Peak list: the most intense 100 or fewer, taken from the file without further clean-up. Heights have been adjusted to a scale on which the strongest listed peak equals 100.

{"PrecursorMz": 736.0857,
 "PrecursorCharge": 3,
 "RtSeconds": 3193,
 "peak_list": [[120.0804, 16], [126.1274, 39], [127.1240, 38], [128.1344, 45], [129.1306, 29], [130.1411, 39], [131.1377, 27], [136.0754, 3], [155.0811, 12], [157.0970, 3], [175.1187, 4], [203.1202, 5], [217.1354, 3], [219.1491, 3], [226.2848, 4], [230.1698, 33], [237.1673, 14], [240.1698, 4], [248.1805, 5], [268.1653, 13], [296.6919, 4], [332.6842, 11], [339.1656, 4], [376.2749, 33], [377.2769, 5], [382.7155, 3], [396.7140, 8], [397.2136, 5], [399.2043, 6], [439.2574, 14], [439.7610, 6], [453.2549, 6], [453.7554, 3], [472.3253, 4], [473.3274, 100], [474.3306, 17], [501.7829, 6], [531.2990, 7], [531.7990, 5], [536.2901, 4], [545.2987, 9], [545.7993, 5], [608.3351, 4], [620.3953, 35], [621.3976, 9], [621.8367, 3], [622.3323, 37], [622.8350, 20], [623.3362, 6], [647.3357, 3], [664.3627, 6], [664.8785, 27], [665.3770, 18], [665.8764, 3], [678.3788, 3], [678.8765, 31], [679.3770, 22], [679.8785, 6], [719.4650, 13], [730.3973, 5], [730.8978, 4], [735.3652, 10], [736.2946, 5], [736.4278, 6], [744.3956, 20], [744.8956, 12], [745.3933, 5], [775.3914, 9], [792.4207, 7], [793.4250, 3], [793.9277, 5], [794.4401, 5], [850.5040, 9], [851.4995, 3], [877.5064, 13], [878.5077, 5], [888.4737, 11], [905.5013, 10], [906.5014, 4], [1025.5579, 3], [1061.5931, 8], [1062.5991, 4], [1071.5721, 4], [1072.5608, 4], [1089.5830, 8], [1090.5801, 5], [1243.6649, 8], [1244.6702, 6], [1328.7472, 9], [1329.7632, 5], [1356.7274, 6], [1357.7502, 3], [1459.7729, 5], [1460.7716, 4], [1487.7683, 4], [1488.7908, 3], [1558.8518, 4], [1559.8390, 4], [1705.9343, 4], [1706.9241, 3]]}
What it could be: {"[+229.1629]-YRDQIPSPGLMVFPK[+229.1629]": "99%"}
PTMs: a TMT 6/10/11-plex tag on the N-terminus and a TMT 6/10/11-plex tag on K15 | Chemical formula: C97[13C]8H166N22[15N]2O25S | Calculated mass: 2205.2386 Da | Precursor error: -1.5 ppm | Explained intensity: 81% | Bonds covered: 11 of 14 | Source protein: Sodium/potassium-transporting ATPase subunit beta-3 (ATP1B3, P54709)
Labelled peaks: {"120.08": "imm. F", "126.13": "reporter ion", "127.12": "reporter ion", "128.13": "reporter ion", "129.13": "reporter ion", "130.14": "reporter ion", "131.14": "reporter ion", "136.08": "imm. Y", "155.08": "PG internal", "230.17": "tag ion", "237.17": "y2^2", "268.17": "PGL internal", "332.68": "b3^2", "339.17": "PSPG internal", "376.27": "y1", "377.28": "y1 iso1", "396.71": "b4^2", "397.21": "b4^2 iso1", "399.20": "PGLM internal", "453.25": "b5^2", "453.76": "b5^2 iso1", "473.33": "y2", "474.33": "y2 iso1", "501.78": "b6^2", "536.29": "b7-H2O^2", "545.30": "b7^2", "545.80": "b7^2 iso1", "620.40": "y3", "621.40": "y3 iso1", "622.33": "b9^2", "622.84": "b9^2 iso1", "623.34": "b9^2 iso2", "647.34": "b3-NH3", "664.36": "b3", "678.88": "b10^2", "679.38": "b10^2 iso1", "679.88": "b10^2 iso2", "719.47": "y4", "730.40": "precursor-NH3^3", "744.40": "b11^2", "744.90": "b11^2 iso1", "745.39": "b11^2 iso2", "775.39": "b4-NH3", "792.42": "b4", "793.43": "b4 iso1", "793.93": "b12^2", "850.50": "y5", "877.51": "a5", "878.51": "a5 iso1", "888.47": "b5-NH3", "905.50": "b5", "906.50": "b5 iso1", "1061.59": "a7", "1062.60": "a7 iso1", "1071.57": "b7-H2O", "1072.56": "b7-NH3", "1089.58": "b7", "1090.58": "b7 iso1", "1243.66": "b9", "1244.67": "b9 iso1", "1328.75": "a10", "1356.73": "b10", "1487.77": "b11"}

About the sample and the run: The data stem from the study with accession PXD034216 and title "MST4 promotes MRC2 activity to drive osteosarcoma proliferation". Sample origin: Homo sapiens. Recorded for this sample: strain: SaOS-2; material: osteosarcoma cells; tmt mix: MST4 overexpression and empty vector control, three replicates each. For digestion, trypsin was used. Acquisition details: instrument Orbitrap Fusion, fragmentation HCD.